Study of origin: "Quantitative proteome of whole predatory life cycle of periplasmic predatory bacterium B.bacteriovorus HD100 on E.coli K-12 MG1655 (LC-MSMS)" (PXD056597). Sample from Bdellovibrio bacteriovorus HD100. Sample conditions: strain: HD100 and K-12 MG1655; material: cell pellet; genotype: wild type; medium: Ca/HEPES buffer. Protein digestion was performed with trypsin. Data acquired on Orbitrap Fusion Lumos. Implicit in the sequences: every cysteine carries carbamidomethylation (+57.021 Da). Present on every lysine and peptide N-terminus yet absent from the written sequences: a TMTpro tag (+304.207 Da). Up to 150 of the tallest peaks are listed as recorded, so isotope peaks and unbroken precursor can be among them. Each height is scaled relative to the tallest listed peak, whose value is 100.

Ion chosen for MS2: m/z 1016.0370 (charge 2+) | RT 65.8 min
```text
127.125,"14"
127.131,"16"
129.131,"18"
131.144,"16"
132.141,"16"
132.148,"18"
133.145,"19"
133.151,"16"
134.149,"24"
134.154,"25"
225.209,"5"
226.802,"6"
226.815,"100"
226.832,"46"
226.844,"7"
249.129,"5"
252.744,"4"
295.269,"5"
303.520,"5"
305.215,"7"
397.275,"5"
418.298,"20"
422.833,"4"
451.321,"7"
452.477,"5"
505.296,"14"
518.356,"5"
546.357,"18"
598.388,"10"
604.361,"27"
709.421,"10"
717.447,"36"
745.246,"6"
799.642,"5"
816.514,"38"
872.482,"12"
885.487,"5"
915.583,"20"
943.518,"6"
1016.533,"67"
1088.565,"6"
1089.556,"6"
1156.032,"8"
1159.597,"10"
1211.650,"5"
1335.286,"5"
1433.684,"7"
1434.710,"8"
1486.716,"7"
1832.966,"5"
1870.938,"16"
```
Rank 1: LQYYAGSSGSDFK 0.99
Chemical formula: C80[13C]14H141N17[15N]4O28 | Mass error: -0.6 ppm | Bond coverage: 7 of 12 | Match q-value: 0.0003 | Source protein: Uncharacterized protein (Bd2391, Q6MKJ7) | Location: 527-539 | Precursor neutral mass: 2030.059 Da
Fragment matches:
reporter	134.15
reporter	134.15
b1	418.30
reporter	133.15
b2	546.36
reporter	129.13
reporter	132.15
reporter	132.14
reporter	133.15
reporter	131.14
reporter	127.13
reporter	127.13
b4	872.48
y2	598.39
b3	709.42
y9	1159.60
intact tag	305.22
y1	451.32
b11	1433.68
y8	1088.57
b5	943.52
a2	518.36